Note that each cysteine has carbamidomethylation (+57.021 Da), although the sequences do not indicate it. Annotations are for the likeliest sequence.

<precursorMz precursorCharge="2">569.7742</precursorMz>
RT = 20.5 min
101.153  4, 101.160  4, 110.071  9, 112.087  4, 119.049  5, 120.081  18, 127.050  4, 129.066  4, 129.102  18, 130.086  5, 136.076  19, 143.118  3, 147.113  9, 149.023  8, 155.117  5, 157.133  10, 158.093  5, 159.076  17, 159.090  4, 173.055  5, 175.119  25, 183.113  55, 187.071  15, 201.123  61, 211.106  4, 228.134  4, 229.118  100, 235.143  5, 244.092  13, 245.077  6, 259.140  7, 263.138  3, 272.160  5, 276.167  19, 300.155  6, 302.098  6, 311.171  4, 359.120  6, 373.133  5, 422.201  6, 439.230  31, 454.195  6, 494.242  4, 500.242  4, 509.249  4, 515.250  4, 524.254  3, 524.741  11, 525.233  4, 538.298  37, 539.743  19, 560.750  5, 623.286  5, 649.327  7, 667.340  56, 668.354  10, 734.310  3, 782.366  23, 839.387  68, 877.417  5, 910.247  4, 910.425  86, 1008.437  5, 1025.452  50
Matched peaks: 175.119 -> y1 +R, 276.167 -> y2 +T, 439.230 -> y3 +Y, 538.298 -> y4 +V, 667.340 -> y5 +E, 782.366 -> y6 +D, 839.387 -> y7 +G, 910.425 -> y8 +A, 1025.452 -> y9 +D, 229.118 -> b2 +LD, 300.155 -> b3 +A, 158.093 -> y1-NH3, 259.140 -> y2-NH3, 422.201 -> y3-NH3, 649.327 -> y5-H2O, 211.106 -> b2-H2O, 454.195 -> b5-H2O, 201.123 -> a2, 272.160 -> a3, 129.066 -> internal AG, 159.076 -> internal DA-CO, 173.055 -> internal GD, 187.071 -> internal DA, 235.143 -> internal VY-CO, 244.092 -> internal DAG, 245.077 -> internal DE, 263.138 -> internal VY, 302.098 -> internal GDE, 359.120 -> internal DAGD, 373.133 -> internal AGDE, 112.087 -> Imm-R-NH3, 136.076 -> Imm-Y
Candidate sequences:
* LDAGDEVYTR (99%)
Calculated mass: 1137.5302 Da
Precursor mass error: +3.2 ppm
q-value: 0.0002
Precursor neutral mass: 1137.534 Da

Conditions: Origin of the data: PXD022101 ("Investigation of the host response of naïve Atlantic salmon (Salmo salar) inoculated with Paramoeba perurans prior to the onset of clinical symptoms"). Sample from Salmo salar. The sample: material: blood serum. The proteins were cleaved with trypsin. The instrument was Q Exactive, and the fragmentation method was HCD.